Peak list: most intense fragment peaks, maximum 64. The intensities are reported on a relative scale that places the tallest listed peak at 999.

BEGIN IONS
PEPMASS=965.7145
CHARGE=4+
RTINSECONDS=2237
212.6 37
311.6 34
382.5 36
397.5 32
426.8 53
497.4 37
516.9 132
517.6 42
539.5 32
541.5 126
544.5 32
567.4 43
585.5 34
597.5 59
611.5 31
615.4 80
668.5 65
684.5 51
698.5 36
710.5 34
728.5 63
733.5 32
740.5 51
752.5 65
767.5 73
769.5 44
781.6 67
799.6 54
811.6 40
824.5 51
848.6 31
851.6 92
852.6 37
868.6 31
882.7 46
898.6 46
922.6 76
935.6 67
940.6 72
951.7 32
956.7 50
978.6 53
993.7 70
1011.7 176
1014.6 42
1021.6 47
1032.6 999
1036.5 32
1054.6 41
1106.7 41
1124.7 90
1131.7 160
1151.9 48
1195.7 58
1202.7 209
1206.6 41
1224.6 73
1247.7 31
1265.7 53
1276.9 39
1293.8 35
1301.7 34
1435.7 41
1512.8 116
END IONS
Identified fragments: y7 at 733.5; y8 at 848.6; y9 at 935.6; y10 at 1032.6; y10^2 at 516.9; y11 at 1131.7; y12 at 1202.7; y13 at 1301.7; y15 at 1512.8; y20^2 at 978.6; b6 at 611.5; b7 at 740.5; b8 at 811.6; b9 at 940.6; b10 at 1011.7; b11 at 1124.7; b12 at 1195.7; y10-18 at 1014.6; b9-18 at 922.6; b10-18 at 993.7; b11-18 at 1106.7
Suggested sequence: IETPVAEAEAIAVDDGPEPADAADPNVAVPSDDEAIASK 90%
Mods: none | Molecular formula: C164H259N41O66 | Intensity explained: 55% | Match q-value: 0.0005 | Order not fixed by the main ion series: I1-A6, V13-P19, A20-D24, P25-N26, D33-K39

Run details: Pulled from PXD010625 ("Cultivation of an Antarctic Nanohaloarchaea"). Sample details: run type: fraction series; organism: Candidatus Nanohaloarchaeum antarcticus with Halorubrum lacusprofundi (enrichment co-culture); material: cells (whole cell protein extract); extract: SDS-PAGE gel slice, in-gel trypsin digest; fraction: gel slice 52-95 kDa. Digestion protease: trypsin. The mass spectrometer was Orbitrap Fusion Lumos. The fragment scans are low resolution (about ±0.5 m/z).